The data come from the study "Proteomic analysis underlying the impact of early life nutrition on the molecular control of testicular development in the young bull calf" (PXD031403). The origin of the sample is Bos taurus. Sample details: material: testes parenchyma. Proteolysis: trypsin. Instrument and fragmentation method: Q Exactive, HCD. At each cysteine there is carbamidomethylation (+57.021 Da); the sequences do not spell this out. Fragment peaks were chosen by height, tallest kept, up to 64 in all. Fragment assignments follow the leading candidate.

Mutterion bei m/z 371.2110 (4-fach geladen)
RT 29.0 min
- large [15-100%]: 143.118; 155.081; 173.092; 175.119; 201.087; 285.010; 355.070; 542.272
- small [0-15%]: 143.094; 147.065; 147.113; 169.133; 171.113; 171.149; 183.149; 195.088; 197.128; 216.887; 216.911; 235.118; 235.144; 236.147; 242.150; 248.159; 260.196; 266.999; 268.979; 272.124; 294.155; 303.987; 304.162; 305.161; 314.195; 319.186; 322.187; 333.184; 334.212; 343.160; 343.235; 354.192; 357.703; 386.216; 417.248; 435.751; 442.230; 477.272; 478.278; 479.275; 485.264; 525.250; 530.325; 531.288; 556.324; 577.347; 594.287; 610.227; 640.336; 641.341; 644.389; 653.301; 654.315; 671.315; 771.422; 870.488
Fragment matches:
a2: 143.12
y1: 147.11
b2: 171.11
b3: 242.15
y3: 343.24
y6^2: 357.70
y7^2: 386.22
y8^2: 435.75
b5: 442.23
y11^2: 556.32
y5: 577.35
y7: 771.42
y8: 870.49
Top candidate: AVAEAAVVGHPHPVK, probability 99%
PTMs: none | Calculated monoisotopic mass: 1480.8150 Da | Precursor mass error: -0.1 ppm | Share of listed intensity explained: 16% | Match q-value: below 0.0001